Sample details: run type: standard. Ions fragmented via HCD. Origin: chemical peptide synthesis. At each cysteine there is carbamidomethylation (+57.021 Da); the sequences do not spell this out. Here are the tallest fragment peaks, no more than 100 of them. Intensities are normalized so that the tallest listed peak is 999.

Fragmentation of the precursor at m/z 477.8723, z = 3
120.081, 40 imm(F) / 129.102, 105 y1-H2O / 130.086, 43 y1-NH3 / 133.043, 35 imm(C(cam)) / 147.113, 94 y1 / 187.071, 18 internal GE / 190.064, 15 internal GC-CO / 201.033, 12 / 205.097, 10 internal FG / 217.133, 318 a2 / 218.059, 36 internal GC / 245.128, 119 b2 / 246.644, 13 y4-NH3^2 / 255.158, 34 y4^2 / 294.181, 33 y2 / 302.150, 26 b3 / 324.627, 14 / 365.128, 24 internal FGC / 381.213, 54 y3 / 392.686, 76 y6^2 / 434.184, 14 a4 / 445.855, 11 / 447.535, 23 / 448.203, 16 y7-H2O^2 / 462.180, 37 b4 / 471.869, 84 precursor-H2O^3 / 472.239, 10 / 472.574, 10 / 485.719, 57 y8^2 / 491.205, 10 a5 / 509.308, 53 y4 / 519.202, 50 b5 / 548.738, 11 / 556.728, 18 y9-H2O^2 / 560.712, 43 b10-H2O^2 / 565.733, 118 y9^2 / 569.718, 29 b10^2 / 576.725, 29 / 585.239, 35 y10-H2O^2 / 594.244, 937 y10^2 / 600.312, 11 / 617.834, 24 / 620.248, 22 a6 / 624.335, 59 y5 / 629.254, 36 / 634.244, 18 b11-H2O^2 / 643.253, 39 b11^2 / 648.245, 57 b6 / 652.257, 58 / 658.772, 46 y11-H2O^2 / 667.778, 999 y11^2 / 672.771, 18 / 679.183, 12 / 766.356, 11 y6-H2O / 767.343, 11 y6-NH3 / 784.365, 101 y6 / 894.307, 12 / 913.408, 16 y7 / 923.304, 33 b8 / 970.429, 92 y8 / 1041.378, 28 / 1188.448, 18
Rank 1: PFGCGECDKSFK - 99%
PTMs: only the fixed ones
Formula: C61H90N16O20S2
Calculated monoisotopic mass: 1430.5959 Da